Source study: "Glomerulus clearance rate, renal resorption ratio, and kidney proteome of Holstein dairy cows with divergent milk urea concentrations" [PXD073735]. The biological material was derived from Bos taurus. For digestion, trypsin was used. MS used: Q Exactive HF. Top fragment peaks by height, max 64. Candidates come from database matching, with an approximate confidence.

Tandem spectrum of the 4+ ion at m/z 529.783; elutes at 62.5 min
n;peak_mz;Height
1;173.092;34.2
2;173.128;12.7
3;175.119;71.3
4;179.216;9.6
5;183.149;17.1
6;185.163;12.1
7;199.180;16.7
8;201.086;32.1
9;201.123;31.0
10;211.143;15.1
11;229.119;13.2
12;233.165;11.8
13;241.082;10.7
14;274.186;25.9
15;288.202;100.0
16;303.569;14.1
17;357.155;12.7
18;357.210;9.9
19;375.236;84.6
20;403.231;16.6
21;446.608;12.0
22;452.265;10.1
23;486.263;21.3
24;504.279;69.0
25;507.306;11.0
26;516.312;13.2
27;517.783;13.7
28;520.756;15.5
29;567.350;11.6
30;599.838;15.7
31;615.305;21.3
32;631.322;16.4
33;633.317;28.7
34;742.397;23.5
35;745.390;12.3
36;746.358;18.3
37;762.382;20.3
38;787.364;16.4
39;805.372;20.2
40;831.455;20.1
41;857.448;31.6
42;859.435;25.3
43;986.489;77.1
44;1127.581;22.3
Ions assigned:
175.119 → y1 +R
274.186 → y2 +V
375.236 → y3 +T
504.279 → y4 +E
633.317 → y5 +E
805.372 → y7 +GD
229.119 → b2 +N[Deamidated]L
357.210 → b3 +K
567.350 → b5 +PI
599.838 → b10(2+)
742.397 → b13(2+) +LGD
486.263 → y4-18
615.305 → y5-18
787.364 → y7-18
517.783 → b9-17(2+)
201.123 → a2
183.149 → internal-PI-28
211.143 → internal-PI
Leading candidate: N[Deamidated]LKPIKPMQFLGDEETVR
How sure: 0.98
PTMs: deamidation on N1 | Theoretical neutral mass: 2115.1034 Da | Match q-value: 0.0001 | Precursor neutral mass: 2115.103 Da